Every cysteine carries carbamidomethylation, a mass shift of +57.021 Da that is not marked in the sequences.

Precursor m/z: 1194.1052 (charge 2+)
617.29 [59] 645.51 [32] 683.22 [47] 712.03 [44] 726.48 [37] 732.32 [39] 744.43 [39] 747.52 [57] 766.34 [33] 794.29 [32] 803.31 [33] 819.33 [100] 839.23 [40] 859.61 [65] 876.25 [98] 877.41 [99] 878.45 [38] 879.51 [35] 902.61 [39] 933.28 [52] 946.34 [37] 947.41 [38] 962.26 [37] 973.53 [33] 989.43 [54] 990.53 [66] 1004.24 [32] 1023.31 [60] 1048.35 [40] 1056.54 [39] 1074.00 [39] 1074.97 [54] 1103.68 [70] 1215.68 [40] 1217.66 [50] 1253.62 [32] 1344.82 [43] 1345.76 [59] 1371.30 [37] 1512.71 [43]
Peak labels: y6 617.29, y7 +D 732.32, y8 +S 819.33, y9 +G 876.25, y10 +L 989.43, y12 +LL 1215.68, y13 +E 1344.82
Putative peptide: IETPVM[+15.9949]ENLELLLGSDGGENLK
Confidence: highly likely
PTMs: oxidation on M6
Calculated mass: 2386.1938 Da
Matched intensity: 23%
Bonds covered: 7 of 21
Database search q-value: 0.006
Residues whose order the peaks leave open: I1-L9, G17-K22

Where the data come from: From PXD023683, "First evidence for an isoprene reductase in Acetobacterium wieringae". Digested with trypsin. Recorded with HCD fragmentation (instrument: Orbitrap Fusion Lumos). Fragments were measured at unit resolution, so match them within 0.5 m/z.